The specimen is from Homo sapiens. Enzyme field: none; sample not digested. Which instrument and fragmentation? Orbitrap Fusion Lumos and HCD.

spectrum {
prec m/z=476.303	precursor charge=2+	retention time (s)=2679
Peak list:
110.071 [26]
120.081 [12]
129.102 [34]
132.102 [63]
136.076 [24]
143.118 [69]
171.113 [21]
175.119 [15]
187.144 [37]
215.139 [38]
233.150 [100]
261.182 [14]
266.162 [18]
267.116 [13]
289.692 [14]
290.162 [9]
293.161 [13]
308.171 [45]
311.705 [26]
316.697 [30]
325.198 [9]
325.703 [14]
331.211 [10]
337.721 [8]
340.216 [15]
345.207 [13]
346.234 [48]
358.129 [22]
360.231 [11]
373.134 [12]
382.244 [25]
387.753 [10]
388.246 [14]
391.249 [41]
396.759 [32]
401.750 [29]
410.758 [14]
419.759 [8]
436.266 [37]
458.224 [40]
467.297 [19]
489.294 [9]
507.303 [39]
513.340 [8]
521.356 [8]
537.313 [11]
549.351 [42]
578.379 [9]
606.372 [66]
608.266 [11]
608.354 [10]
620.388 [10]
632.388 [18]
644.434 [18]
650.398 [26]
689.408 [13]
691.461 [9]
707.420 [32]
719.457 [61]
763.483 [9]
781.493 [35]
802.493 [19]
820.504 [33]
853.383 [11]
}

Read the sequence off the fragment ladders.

For precursor m/z 476.303 and charge 2+: neutral mass 950.591 Da.

y series, C-terminal end first, starting from the mass of water plus a proton (19.018):
y1 132.102: +113.084 = L/I
y2 233.150: +101.048 = T
y3 346.234: +113.084 = L/I
y(n) 644.434: +298.200 = a gap of unknown composition
y(n) 781.493: +137.059 = H
Delta (MH+ - last y): 170.11 = perhaps A + V, or G + L/I (order unknown)

b ladder from the N-terminus, baseline proton = 1.007:
b2 171.113: +170.106 = perhaps A + V, or G + L/I (order unknown)
b3 308.171: +137.058 = H
b4 436.266: +128.095 = K
b5 507.303: +71.037 = A
b6 606.372: +99.069 = V
b7 719.457: +113.085 = L/I
b8 820.504: +101.047 = T
Subtract the last b ion from the whole peptide (MH+, less water): 113.08 = L/I

From these steps alone: [170.106 Da]HKAVLTL. L stands for leucine or isoleucine, which have the same mass.

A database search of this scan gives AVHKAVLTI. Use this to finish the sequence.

170.106 Da is AV, whose residues add up to 170.106.
The peptide's calculated mass is 950.591 Da.

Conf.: 0.99
Explained peaks:
132.102: y1
233.150: y2
346.234: y3
644.434: y6
781.493: y7
391.249: y7^2+
171.113: b2
308.171: b3
436.266: b4
507.303: b5
606.372: b6
719.457: b7
360.231: b7^2+
820.504: b8
410.758: b8^2+
215.139: y2-18
763.483: y7-18
382.244: y7-18^2+
290.162: b3-18
489.294: b5-18
802.493: b8-18
401.750: b8-18^2+
143.118: a2
578.379: a6
691.461: a7
467.297: parent-18^2+
266.162: internal-HK
110.071: H immonium